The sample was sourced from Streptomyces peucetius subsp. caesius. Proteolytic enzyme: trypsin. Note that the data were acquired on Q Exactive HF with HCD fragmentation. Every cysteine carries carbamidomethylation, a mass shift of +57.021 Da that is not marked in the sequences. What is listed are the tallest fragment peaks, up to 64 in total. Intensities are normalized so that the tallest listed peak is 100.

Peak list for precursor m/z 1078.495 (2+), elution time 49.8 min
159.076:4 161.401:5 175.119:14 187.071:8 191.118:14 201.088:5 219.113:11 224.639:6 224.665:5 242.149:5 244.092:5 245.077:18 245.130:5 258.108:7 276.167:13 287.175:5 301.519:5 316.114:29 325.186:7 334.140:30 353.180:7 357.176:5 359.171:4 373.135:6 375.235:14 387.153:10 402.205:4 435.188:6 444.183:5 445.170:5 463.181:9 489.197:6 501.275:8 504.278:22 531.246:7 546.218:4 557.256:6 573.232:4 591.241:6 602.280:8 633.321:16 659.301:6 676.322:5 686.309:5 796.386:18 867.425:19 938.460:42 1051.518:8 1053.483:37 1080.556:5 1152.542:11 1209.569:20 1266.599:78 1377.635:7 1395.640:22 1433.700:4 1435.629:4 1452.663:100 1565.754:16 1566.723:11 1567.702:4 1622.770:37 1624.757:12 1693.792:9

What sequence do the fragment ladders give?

In neutral form, the 2+ precursor at m/z 1078.495 has a mass of 2154.975 Da.

The y ladder begins at 19.018 (water plus a proton) and is read from the C-terminus:
y1 175.119: +156.101 = R
y2 276.167: +101.048 = T
y3 375.235: +99.068 = V
y4 504.278: +129.043 = E
y5 633.321: +129.043 = E
y6 796.386: +163.065 = Y
y7 867.425: +71.039 = A
y8 938.460: +71.035 = A
y9 1053.483: +115.023 = D
y? 1209.569: +156.086 = a gap consistent with R, or G + V
y? 1266.599: +57.030 = G
y? 1395.640: +129.041 = E
y? 1452.663: +57.023 = G
y? 1565.754: +113.091 = L/I
y? 1622.770: +57.016 = G
y? 1693.792: +71.022 = A
Step from the final y ion to the whole peptide (MH+): 462.19 = a gap that this step does not resolve

b series, reading in from the N-terminus, initial value a proton (1.007):
b2 219.113: +218.106 = a gap consistent with A + F
b3 334.140: +115.027 = D
b4 463.181: +129.041 = E
b? 591.241: +128.060 = a gap consistent with Q, or A + G

These singly charged ions give only part of the sequence: {218.106}DEAGLGEG{156.086}DAAYEEVTR. Each L may be isoleucine.

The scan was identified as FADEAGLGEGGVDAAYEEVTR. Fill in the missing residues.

FA weighs 218.106, for the gap of 218.106.
GV weighs 156.090, for the gap of 156.086.
Peptide mass: 2154.971 Da (calculated).

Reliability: 99%
Identified fragments: y14 1452.663 | y12 1266.599 | y8 938.460 | y16 1622.770 | y9 1053.483 | b3 334.140 | int ADE 316.114 | y4 504.278 | y13 1395.640 | y11 1209.569 | y7 867.425 | int DE 245.077 | y6 796.386 | y5 633.321 | y15 1565.754 | a2 191.118 | y3 375.235 | y1 175.119 | y2 276.167 | b2 219.113 | int ADEA 387.153 | b4 463.181 | y17 1693.792 | int AD 187.071 | int EAG 258.108 | y13-H2O 1377.635 | int DEAG 373.135 | b6 591.241 | a4 435.188 | int EA 201.088 | int GEG 244.092 | b7-H2O 686.309 | b4-H2O 445.170 | int GLGE 357.176 | int AGL 242.149 | int AD-CO 159.076 | y14-NH3 1435.629 | b6-H2O 573.232